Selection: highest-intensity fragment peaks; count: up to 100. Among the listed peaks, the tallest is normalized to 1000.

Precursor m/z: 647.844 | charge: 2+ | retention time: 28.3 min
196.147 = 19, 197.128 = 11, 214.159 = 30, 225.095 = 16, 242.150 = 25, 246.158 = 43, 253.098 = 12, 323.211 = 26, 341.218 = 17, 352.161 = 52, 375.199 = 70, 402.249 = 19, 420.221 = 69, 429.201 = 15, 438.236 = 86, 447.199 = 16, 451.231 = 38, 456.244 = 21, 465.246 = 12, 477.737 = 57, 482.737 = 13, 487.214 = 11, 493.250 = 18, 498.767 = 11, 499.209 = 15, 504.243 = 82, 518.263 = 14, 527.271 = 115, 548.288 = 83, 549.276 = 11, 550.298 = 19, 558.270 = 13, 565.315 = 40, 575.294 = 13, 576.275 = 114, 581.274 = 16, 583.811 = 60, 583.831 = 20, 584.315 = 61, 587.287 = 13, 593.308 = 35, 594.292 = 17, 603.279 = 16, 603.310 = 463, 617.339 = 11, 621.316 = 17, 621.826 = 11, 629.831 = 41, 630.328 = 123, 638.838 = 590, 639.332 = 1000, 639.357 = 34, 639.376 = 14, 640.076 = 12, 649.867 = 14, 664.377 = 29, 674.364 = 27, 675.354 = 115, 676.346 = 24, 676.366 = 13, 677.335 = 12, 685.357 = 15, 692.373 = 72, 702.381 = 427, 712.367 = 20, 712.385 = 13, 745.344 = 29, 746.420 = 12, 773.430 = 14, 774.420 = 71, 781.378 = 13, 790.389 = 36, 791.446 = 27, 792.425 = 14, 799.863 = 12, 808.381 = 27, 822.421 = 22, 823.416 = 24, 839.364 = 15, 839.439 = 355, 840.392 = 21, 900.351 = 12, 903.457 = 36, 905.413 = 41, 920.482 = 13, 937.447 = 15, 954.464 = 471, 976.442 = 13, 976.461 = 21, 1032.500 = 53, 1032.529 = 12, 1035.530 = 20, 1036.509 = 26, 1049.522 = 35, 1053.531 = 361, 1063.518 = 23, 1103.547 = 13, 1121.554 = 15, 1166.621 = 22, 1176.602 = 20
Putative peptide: QIVDHVVEEAR, 0.99
Mods: none
Calculated monoisotopic mass: 1293.6677 Da
Intensity explained: 83%
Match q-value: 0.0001
Precursor neutral mass: 1293.673 Da
Identified fragments: 639.332 is precursor-NH3 2+, 638.838 is precursor-H2O 2+, 954.464 is y8, 603.310 is y5, 702.381 is y6, 1053.531 is y9, 839.439 is y7, 675.354 is b6-NH3, 527.271 is y9 2+, 576.275 is b5-NH3, 438.236 is b4-H2O, 504.243 is y4, 692.373 is b6, 774.420 is b7-NH3, 375.199 is y3, 420.221 is y7 2+, 584.315 is y10 2+ isotope, 583.811 is y10 2+, 477.737 is y8 2+, 1032.500 is b9-NH3, 352.161 is int(VDH), 246.158 is y2, 451.231 is int(VDHV), 903.457 is b8-NH3, 1049.522 is b9, 593.308 is b5, 214.159 is a2, 664.377 is a6, 791.446 is b7, 674.364 is b6-H2O, 1036.509 is y9-NH3, 323.211 is b3-H2O, 242.150 is b2, 822.421 is y7-NH3, 1166.621 is y10, 456.244 is b4, 1035.530 is y9-H2O, 341.218 is b3, 937.447 is y8-NH3, 429.201 is int(VEEA), 685.357 is y6-NH3, 773.430 is b7-H2O, 518.263 is y9-H2O 2+, 1103.547 is b10-NH3, 575.294 is b5-H2O, 920.482 is b8, 465.246 is int(IVDH), 487.214 is y4-NH3

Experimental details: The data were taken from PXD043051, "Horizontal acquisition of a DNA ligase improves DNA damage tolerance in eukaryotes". Species of origin: Adineta vaga. The sample: material: whole animal soluble protein extract. The proteins had been digested by trypsin. Acquisition instrument: timsTOF Pro.